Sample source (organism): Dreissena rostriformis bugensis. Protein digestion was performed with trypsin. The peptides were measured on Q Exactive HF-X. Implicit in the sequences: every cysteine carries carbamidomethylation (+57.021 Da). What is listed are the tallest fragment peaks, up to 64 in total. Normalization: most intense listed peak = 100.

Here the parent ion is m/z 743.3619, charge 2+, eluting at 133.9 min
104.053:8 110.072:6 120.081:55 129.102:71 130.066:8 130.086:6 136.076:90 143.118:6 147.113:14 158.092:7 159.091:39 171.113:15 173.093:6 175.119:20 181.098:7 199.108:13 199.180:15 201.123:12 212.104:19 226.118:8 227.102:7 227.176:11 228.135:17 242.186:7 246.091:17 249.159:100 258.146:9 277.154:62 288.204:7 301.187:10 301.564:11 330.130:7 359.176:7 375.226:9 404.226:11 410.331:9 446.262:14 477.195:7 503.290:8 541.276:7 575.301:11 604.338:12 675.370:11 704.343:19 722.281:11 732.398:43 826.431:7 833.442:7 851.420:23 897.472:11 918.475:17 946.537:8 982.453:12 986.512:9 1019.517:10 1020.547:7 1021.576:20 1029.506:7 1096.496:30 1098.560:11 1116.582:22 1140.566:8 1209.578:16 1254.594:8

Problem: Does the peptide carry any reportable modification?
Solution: None to report.

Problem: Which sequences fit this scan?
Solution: YLINMFEEAVEK (very likely, 90%)

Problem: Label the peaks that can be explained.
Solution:
249.16: a2+
136.08: Y immonium
129.10: y1-H2O+
277.15: b2+
120.08: F immonium
1096.50: y9+
851.42: y7+
704.34: y6+
246.09: internal NM
228.14: internal IN
1209.58: y10+
171.11: internal AV
199.18: internal LI-CO
446.26: y4+
147.11: y1+
982.45: y8+
575.30: y5+
227.18: internal LI
375.23: y3+
258.15: y2-H2O+
104.05: M immonium
477.20: internal FEEA
359.18: internal INM
330.13: internal EEA
130.09: y1-NH3+
143.12: internal AV-CO